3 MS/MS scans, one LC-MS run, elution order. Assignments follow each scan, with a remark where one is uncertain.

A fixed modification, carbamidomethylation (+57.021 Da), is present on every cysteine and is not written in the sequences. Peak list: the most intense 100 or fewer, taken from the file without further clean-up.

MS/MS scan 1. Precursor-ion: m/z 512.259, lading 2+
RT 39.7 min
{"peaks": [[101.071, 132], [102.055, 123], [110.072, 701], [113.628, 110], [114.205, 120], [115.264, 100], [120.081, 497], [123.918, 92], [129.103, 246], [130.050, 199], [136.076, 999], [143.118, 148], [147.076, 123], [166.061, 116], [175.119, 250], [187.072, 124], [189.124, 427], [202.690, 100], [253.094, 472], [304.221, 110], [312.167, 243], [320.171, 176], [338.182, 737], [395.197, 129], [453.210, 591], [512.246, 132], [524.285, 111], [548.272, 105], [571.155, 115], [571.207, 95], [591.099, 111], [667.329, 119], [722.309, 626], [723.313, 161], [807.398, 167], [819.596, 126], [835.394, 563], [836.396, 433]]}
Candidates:
  SLHDPDGLVA (favoured, 75%)
  none of these (outside chance, 25%)
Identified fragments: 110.072 (H immonium) | 189.124 (y2) | 253.094 (internal HD) | 320.171 (b3-H2O) | 338.182 (b3) | 453.210 (b4) | 722.309 (b7) | 723.313 (b7 iso1) | 807.398 (a8) | 835.394 (b8) | 836.396 (b8 iso1)

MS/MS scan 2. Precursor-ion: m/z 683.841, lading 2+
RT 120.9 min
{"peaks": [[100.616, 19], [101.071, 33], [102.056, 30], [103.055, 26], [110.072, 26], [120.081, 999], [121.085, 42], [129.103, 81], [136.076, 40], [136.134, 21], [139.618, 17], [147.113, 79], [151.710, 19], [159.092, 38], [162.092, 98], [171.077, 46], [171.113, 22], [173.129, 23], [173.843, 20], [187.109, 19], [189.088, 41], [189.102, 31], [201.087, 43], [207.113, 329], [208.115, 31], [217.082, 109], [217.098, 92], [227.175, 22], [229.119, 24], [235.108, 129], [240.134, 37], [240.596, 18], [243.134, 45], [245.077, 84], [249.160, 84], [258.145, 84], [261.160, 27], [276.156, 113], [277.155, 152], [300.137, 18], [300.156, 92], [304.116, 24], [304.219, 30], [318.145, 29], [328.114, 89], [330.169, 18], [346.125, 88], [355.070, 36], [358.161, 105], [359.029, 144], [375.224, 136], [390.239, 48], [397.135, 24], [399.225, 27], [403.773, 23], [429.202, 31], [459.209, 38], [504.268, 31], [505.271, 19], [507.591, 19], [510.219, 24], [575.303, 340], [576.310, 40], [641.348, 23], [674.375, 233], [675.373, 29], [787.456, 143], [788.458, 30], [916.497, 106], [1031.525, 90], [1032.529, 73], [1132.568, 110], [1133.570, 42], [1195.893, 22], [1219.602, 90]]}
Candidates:
  FSTDELVAEVEK (secure, 99%)
Identified fragments: 102.056 (E immonium) | 120.081 (F immonium) | 121.085 (F immonium iso1) | 129.103 (y1-H2O) | 147.113 (y1) | 171.077 (internal ST-H2O) | 171.113 (internal VA) | 189.088 (internal ST) | 201.087 (internal AE) | 207.113 (a2) | 208.115 (a2 iso1) | 217.082 (internal TD) | 217.098 (b2-H2O) | 229.119 (internal EV) | 235.108 (b2) | 243.134 (internal EL) | 245.077 (internal DE) | 258.145 (y2-H2O) | 276.156 (y2) | 300.156 (internal VAE) | 304.116 (internal STD) | 318.145 (b3-H2O) | 328.114 (internal TDE-H2O) | 346.125 (internal TDE) | 358.161 (internal DEL) | 375.224 (y3) | 399.225 (internal VAEV) | 459.209 (internal TDEL) | 504.268 (y4) | 505.271 (y4 iso1) | 575.303 (y5) | 576.310 (y5 iso1) | 674.375 (y6) | 675.373 (y6 iso1) | 787.456 (y7) | 788.458 (y7 iso1) | 916.497 (y8) | 1031.525 (y9) | 1032.529 (y9 iso1) | 1132.568 (y10) | 1133.570 (y10 iso1) | 1219.602 (y11)

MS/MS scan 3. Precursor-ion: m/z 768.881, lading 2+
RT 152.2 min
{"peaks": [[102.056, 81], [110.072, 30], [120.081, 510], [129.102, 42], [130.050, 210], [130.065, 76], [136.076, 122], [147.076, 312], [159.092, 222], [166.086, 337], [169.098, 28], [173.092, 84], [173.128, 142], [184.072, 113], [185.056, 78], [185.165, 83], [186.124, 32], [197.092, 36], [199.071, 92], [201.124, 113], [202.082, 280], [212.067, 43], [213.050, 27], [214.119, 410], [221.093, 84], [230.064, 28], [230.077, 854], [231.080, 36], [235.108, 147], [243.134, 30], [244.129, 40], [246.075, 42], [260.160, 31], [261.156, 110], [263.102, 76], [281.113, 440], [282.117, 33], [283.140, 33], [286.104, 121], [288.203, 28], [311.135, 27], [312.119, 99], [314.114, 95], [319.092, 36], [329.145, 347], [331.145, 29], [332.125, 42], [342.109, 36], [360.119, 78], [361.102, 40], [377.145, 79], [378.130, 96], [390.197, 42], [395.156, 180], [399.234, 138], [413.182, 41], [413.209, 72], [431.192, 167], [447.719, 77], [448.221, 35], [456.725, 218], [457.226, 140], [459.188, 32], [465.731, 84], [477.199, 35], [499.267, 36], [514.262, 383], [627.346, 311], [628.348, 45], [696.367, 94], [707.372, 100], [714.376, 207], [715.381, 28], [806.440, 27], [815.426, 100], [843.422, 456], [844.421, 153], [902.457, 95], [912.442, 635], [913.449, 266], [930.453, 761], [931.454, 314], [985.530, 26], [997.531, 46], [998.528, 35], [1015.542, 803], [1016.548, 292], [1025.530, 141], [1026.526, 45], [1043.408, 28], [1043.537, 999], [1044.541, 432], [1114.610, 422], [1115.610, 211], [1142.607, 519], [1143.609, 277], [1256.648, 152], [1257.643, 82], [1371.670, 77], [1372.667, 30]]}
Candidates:
  RLEDLSESIVNDF (secure, 99%)
Identified fragments: 102.056 (E immonium) | 120.081 (F immonium) | 166.086 (y1) | 173.128 (internal LS-CO) | 186.124 (internal VN-CO) | 201.124 (internal LS) | 202.082 (internal ND-CO) | 214.119 (internal VN) | 230.077 (internal ND) | 231.080 (internal ND iso1) | 243.134 (internal LE) | 263.102 (y2-H2O) | 281.113 (y2) | 282.117 (y2 iso1) | 329.145 (internal VND) | 377.145 (y3-H2O) | 378.130 (y3-NH3) | 395.156 (y3) | 399.234 (b3) | 413.209 (b7-H2O++) | 456.725 (b8-H2O++) | 457.226 (b8-H2O++ iso1) | 465.731 (b8++) | 477.199 (y4-NH3) | 514.262 (b4) | 627.346 (b5) | 628.348 (b5 iso1) | 696.367 (b6-H2O) | 714.376 (b6) | 715.381 (b6 iso1) | 815.426 (a7) | 843.422 (b7) | 844.421 (b7 iso1) | 902.457 (a8) | 912.442 (b8-H2O) | 913.449 (b8-H2O iso1) | 930.453 (b8) | 931.454 (b8 iso1) | 1015.542 (a9) | 1016.548 (a9 iso1) | 1025.530 (b9-H2O) | 1026.526 (b9-H2O iso1) | 1043.537 (b9) | 1044.541 (b9 iso1) | 1114.610 (a10) | 1115.610 (a10 iso1) | 1142.607 (b10) | 1143.609 (b10 iso1) | 1256.648 (b11) | 1257.643 (b11 iso1) | 1371.670 (b12) | 1372.667 (b12 iso1)

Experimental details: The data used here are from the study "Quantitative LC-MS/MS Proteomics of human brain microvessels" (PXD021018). Biological source: Homo sapiens. Label-free quantitative proteomics of microvessels isolated from human brain samples to measure drug-metabolizing enzymes, transporters and other proteins for use in physiologically based pharmacokinetic models. The samples are individual donor brains. Conditions of this sample: material: brain microvessels; extract: tryptic peptides (FASP). The digestion used trypsin. Instrument = Q Exactive HF; fragmentation = HCD.